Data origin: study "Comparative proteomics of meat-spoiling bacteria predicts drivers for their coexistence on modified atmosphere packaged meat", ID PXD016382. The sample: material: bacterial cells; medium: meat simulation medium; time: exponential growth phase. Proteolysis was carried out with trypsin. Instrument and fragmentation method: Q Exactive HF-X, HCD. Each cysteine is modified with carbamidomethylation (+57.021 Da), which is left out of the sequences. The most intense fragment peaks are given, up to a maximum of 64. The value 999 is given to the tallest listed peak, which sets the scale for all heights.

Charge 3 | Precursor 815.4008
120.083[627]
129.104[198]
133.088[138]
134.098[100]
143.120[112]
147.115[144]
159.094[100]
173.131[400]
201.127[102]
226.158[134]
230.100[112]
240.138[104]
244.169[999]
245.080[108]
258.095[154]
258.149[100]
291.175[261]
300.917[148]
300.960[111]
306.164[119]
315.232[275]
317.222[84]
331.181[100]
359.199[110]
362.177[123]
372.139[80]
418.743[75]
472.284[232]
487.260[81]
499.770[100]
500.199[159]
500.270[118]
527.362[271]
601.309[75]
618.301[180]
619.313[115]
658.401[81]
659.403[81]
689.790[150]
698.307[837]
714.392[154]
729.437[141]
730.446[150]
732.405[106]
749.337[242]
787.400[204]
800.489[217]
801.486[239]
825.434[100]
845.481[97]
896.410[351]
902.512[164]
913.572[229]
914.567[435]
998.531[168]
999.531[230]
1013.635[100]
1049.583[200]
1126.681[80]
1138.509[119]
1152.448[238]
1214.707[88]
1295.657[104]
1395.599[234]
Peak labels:
ion	m/z
y1+ +K	147.115
y2+ +P	244.169
y3+ +D	359.199
y4+ +Q	487.260
y5+ +M	618.301
y6+ +M	749.337
y7+ +F	896.410
y9+ +NQ	1138.509
y11+ +PC	1395.599
y11++	698.307
b2+ +EK	258.149
b5+ +DFV	619.313
b6+ +I	732.405
b7+ +L	845.481
b8+ +G	902.512
b9+ +F	1049.583
y1-H2O+	129.104
y2-H2O+	226.158
y11-NH3++	689.790
b2-H2O+	240.138
b5-H2O+	601.309
b6-H2O+	714.392
internal PC-CO	230.100
internal PC	258.095
internal DFV	362.177
internal PCN	372.139
internal PCNQ	500.199
F immonium	120.083
Peptide call: EKDFVILGFPCNQFMMQDPK
Estimated probability: 0.99
Modifications: only the fixed ones; Calculated monoisotopic mass: 2443.1374 Da; Share of listed intensity explained: 51%; Residues whose order the peaks leave open: E1-K2, D3-V5, P10-C11, N12-Q13
Another precursor seems to contribute: GIDESNVLAAMPIGIK/2 at m/z 814.45, with y3+ 317.222, y5+ 527.362, y9+ 913.572, y11+ 1126.681